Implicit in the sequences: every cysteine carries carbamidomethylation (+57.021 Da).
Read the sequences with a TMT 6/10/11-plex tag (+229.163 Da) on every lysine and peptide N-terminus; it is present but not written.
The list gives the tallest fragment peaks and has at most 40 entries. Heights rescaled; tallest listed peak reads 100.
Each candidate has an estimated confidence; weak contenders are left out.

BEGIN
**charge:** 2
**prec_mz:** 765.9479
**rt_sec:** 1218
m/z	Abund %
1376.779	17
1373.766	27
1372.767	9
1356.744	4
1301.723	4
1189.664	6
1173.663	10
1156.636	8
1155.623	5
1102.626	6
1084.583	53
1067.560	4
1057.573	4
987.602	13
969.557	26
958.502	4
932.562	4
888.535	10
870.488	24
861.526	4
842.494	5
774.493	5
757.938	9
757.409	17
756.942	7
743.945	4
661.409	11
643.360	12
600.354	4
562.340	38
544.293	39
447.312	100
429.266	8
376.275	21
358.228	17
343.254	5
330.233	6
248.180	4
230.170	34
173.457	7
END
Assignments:
230.170: whole tag
330.233: a1
358.228: b1
376.275: y1
429.266: b2
447.312: y2
544.293: b3
562.340: y3
643.360: b4
661.409: y4
756.942: prec-H2O++
757.409: b5
774.493: y5
842.494: a6
870.488: b6
888.535: y6
969.557: b7
987.602: y7
1067.560: b8-NH3
1084.583: b8
1102.626: y8
1155.623: b9
1156.636: y9-NH3
1173.663: y9
Top hit: QADVNLVN[+0.9840]AK 0.99
PTMs: deamidation on N8
Formula: C61[13C]8H117N15[15N]2O21
Precursor mass error: -0.4 ppm
Explained intensity: 80%
Bonds covered: 9 of 9
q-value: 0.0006
Source protein: D-3-phosphoglycerate dehydrogenase (PHGDH, O43175)
Organism: Homo sapiens

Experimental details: Sample source (organism): Homo sapiens. Conditions of this sample: material: sperm from semen; clinical group: normal. Proteins were subjected to digestion with trypsin. MS/MS on Orbitrap Fusion, fragmentation by HCD.